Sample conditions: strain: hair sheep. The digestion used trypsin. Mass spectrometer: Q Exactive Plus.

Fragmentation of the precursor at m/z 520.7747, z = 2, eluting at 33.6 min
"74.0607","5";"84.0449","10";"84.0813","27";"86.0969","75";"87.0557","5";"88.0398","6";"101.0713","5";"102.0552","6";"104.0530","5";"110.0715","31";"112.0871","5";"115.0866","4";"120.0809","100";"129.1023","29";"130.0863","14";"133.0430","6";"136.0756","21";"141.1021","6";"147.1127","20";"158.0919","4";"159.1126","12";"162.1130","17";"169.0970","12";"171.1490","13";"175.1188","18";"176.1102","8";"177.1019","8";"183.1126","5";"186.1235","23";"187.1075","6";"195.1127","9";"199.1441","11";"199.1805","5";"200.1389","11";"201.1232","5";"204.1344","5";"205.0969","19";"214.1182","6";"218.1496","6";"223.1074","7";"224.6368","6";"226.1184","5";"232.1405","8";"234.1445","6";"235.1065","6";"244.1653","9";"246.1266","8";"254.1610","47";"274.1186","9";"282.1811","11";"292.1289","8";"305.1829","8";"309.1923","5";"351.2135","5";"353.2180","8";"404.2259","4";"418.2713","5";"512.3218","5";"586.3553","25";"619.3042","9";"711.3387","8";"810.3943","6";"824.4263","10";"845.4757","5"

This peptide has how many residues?
10 amino acid residues.

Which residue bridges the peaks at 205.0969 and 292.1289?
The gap amounts to 87.0320; the matching residue is serine (S) at residue mass 87.0320.

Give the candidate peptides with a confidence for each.
FGSYPALASK
Est. probability: 99%
Not ruled out: none in contention

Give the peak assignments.
- 84.08: K-NH3 immonium
- 86.10: L/I immonium
- 120.08: F immonium
- 129.10: y1-H2O
- 130.09: y1-NH3
- 136.08: Y immonium
- 147.11: y1
- 177.10: a2
- 205.10: b2
- 234.14: y2
- 274.12: b3-H2O
- 282.18: int PAL
- 292.13: b3
- 305.18: y3
- 353.22: int PALA
- 586.36: y6

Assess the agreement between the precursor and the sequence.
Taking 520.7742 as the calculated m/z, the error equals +1.0 ppm.

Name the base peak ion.
m/z 120.0809 is identified as F immonium, representing the immonium ion of phenylalanine.